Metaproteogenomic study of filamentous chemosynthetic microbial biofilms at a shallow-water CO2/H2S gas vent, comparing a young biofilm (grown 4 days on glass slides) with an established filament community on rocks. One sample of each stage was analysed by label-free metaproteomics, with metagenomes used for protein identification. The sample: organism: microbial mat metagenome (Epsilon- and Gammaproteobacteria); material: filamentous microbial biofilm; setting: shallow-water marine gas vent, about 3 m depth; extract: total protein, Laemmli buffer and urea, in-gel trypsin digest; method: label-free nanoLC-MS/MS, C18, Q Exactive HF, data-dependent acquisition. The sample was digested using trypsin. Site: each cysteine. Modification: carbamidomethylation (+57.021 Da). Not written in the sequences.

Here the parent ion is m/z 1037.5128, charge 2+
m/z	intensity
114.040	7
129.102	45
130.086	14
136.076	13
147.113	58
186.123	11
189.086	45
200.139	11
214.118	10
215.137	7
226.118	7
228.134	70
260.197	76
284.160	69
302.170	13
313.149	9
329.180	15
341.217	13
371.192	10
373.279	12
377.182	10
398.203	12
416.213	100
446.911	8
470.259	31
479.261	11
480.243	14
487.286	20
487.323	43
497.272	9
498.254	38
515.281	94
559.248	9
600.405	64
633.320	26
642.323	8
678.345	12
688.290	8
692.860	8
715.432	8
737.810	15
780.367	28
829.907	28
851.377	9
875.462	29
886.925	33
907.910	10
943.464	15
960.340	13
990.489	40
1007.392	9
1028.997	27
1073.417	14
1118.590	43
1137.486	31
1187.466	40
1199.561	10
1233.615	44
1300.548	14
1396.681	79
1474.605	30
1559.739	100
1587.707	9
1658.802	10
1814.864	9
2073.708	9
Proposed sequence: STLNVYYDKDCDINIIK (tentative); else STLNVYYDKDCDLNIIK (tentative)
The I/L forms fit the peaks equally well.
Interpreted peaks (top candidate): b4 = 416.21; y12 = 1559.74; b5 = 515.28; y11 = 1396.68; y2 = 260.20; internal LN = 228.13; b3-H2O = 284.16; y5 = 600.41; y1 = 147.11; b2 = 189.09; y1-H2O = 129.10; y10 = 1233.62; y9 = 1118.59; y4 = 487.32; y8 = 990.49; b5-NH3 = 498.25; y14^2 = 886.93; b12 = 1474.61; y7 = 875.46; y12^2 = 780.37; y13^2 = 829.91; parent-NH3^2 = 1029.00; a5 = 487.29; y15^2 = 943.46; b12^2 = 737.81; internal TLN = 329.18; y1-NH3 = 130.09; Imm-Y = 136.08; internal INI = 341.22; b3 = 302.17; b4-H2O = 398.20; y3 = 373.28; b6 = 678.35; internal NV-CO = 186.12; internal LN-CO = 200.14; y13 = 1658.80; internal NVY = 377.18; b10 = 1199.56; internal NV = 214.12; b15^2 = 907.91; b13 = 1587.71; b5-H2O = 497.27; b14^2 = 851.38; y6 = 715.43; internal TL = 215.14